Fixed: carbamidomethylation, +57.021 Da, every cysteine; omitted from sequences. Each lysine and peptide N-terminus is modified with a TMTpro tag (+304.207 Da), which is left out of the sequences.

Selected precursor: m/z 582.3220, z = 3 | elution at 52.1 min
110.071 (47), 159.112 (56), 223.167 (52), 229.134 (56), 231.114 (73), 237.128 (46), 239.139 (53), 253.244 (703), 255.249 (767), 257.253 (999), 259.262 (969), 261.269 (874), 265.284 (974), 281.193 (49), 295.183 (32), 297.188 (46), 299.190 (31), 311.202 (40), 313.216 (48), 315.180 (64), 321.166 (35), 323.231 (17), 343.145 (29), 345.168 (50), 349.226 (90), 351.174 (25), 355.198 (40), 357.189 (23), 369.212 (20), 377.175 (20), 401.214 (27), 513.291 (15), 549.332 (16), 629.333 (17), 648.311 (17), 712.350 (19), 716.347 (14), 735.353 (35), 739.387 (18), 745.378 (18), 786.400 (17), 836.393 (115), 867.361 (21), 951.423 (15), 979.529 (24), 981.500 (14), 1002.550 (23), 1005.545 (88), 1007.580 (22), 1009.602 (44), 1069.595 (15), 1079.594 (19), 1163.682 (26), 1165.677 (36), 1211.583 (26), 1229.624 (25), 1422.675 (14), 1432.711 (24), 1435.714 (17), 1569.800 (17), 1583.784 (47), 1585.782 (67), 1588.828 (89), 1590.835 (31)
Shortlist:
  GKDTSCLAER (confidence 90%)
Modifications: only the fixed ones | Chemical formula: C60[13C]14H127N17[15N]4O24S | Calculated monoisotopic mass: 1743.9435 Da | Precursor mass error: +0.4 ppm | Matched intensity: 3% | Bond coverage: 5 of 9
Ion assignments:
357.19 → y3-H2O
549.33 → b5^2
629.33 → b6^2
648.31 → y5
735.35 → y6
836.39 → y7
951.42 → y8

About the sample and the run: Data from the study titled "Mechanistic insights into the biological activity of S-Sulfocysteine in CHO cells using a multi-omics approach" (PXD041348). The sample originates from Cricetulus griseus. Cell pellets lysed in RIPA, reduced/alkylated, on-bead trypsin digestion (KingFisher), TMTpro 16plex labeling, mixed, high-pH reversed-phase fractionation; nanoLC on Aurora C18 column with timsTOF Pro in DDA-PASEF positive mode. Sample conditions: run type: fraction series; strain: CHO-K1 GS; material: cells; extract: tryptic peptides, high pH reversed-phase fraction; fraction: fraction 3. enzyme=trypsin. Which instrument? timsTOF Pro.